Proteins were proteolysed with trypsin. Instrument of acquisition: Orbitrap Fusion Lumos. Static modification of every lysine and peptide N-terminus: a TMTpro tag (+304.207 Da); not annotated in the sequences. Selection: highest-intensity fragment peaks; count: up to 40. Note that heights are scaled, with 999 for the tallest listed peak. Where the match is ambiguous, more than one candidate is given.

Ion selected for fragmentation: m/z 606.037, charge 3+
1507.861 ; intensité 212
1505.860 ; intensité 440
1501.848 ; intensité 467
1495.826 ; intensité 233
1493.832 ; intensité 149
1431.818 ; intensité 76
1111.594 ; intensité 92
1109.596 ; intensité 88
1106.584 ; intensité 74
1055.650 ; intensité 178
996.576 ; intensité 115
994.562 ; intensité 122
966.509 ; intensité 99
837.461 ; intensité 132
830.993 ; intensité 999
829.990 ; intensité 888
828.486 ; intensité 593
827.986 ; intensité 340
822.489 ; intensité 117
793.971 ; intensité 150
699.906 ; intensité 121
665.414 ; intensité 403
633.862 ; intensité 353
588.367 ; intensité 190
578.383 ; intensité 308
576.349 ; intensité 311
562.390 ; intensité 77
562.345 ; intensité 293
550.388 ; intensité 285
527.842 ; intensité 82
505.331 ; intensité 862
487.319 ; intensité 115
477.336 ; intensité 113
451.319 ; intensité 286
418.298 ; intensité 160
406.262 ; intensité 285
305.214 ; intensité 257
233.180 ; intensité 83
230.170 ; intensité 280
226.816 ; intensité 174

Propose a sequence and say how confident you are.
IKEGN(+0.98)DVK
How sure: confident, 98%
Could also be: none in contention

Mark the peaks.
305.214  whole tag
418.298  b1
451.319  y1
550.388  y2
576.349  b5++
633.862  b6++
665.414  y3
699.906  y7++
837.461  y5
966.509  y6

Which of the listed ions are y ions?
y1, y2, y3, y5, y6 and y7.